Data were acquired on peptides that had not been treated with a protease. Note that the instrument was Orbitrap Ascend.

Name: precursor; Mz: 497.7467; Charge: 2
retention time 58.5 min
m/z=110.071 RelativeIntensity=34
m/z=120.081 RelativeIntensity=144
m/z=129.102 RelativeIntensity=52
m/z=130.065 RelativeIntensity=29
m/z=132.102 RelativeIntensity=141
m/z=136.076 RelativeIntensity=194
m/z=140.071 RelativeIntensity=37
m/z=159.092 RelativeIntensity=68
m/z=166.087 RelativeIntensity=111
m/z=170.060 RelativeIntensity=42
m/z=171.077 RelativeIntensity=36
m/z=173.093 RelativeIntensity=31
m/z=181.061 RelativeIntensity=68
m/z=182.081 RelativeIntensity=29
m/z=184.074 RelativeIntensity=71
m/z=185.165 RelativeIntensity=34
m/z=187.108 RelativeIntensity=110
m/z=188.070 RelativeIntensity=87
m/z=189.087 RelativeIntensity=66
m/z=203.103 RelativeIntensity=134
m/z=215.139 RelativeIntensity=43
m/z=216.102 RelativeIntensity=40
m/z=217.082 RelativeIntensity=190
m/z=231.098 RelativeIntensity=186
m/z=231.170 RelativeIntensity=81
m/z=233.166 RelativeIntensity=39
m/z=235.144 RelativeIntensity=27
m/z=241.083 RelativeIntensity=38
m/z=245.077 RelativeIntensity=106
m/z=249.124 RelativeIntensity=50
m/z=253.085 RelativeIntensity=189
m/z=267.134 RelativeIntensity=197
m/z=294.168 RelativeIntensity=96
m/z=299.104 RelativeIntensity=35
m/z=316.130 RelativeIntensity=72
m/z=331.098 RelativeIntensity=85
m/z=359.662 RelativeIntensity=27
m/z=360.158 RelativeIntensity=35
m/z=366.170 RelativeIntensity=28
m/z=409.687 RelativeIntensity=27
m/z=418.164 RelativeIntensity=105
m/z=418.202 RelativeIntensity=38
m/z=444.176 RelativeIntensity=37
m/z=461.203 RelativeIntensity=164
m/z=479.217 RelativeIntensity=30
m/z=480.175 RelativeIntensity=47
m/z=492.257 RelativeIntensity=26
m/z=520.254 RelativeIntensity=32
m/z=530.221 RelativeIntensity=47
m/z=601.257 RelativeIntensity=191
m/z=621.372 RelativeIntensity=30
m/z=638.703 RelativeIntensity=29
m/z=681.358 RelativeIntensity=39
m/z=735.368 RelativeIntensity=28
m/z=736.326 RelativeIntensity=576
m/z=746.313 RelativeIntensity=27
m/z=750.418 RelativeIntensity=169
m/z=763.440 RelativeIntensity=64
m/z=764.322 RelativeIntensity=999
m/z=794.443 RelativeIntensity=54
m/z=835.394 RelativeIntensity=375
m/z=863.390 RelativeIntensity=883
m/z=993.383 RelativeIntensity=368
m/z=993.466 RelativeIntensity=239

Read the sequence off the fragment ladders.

The precursor at m/z 497.7467, charge 2+, has a neutral mass of 993.479 Da.

y-ion series, C-terminus onward, starting at 19.018 (water plus a proton):
y1 132.102: +113.084 = L/I
y2 231.170: +99.068 = V
y? 621.372: +390.202 = an open gap
y? 750.418: +129.046 = E
Step from the final y ion to the whole peptide (MH+): 244.07 = a gap consistent with D + E

b ladder, starting at 1.007 for a proton, read from the N-terminus:
b2 245.077: +244.070 = a gap consistent with D + E, or M(+15.99) + P
b4 530.221: +285.144 = a gap consistent with E + R, or V + W
b5 601.257: +71.036 = A
b6 764.322: +163.065 = Y
b7 863.390: +99.068 = V
From the end of the b ladder to the whole peptide (MH+, less water): 113.09 = L/I

From b 530.221, y 621.372 and the neutral mass: 156.10 = R

So far the sequence reads (244.070 Da)ERAYVL, with masses in place of the unread parts. Each L may be isoleucine.

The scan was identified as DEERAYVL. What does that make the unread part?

The gap of 244.070 is DE, calculated 244.070.
Calculated mass 993.477 Da; observed 993.479 Da.

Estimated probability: 99%
Peaks accounted for:
y1	132.102
immonium Y	136.076
a2	217.082
y2	231.170
b2	245.077
int ERAY	520.254
b4	530.221
b5	601.257
y5	621.372
a6	736.326
b6-H2O	746.313
y6	750.418
b6	764.322
a7	835.394
b7	863.390